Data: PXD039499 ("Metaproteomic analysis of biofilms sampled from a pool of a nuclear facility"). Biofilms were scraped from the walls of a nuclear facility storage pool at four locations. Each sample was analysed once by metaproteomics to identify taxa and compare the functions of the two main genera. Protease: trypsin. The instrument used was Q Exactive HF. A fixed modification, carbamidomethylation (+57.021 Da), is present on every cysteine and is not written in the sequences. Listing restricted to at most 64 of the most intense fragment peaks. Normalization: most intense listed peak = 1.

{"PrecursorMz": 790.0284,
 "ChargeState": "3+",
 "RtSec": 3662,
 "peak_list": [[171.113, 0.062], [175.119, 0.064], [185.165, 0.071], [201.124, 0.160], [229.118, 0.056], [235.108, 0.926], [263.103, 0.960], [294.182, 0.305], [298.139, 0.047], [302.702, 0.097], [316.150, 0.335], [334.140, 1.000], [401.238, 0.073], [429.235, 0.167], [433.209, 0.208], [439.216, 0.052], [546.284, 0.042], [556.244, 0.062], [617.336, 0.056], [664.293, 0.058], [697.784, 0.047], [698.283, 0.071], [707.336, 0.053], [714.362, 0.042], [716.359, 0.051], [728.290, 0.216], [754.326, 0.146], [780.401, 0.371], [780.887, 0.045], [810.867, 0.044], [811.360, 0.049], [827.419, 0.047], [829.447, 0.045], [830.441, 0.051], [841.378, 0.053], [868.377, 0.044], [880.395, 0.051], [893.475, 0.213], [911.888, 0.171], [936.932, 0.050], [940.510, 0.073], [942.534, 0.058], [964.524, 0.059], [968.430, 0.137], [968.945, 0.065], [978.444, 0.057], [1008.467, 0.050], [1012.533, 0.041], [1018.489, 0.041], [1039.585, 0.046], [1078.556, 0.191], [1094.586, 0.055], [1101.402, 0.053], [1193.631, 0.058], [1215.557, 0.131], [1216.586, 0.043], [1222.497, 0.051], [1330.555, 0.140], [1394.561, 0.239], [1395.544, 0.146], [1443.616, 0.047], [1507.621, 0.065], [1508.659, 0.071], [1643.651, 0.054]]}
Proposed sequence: DFAVLSDILGDEDHLGDM(+15.99)DFK, very strong
Modified residues: oxidation on M18
Calculated monoisotopic mass: 2367.0577 Da
Measured neutral mass: 2367.063 Da
Assigned peaks:
mz,ion
294.18,y2
556.24,y4
728.29,y6
841.38,y7
978.44,y8
1222.50,y10
1394.56,y12
697.78,y12^2
1507.62,y13
754.33,y13^2
810.87,y14^2
868.38,y15^2
911.89,y16^2
968.43,y17^2
263.10,b2
334.14,b3
433.21,b4
546.28,b5
664.29,y6-CH4SO
1330.56,y12-CH4SO
235.11,a2
201.12,LS internal
229.12,DI internal
298.14,LSD-H2O internal
316.15,LSD internal
429.24,LSDI internal
698.28,y12^2+i
Looks chimeric with: GIGELGISGAAPAVVNAIYNATGVR/3 at m/z 790.77, with b2 171.11, y1 175.12, y6 617.34, y7 780.40, y9 964.52, b13 1094.59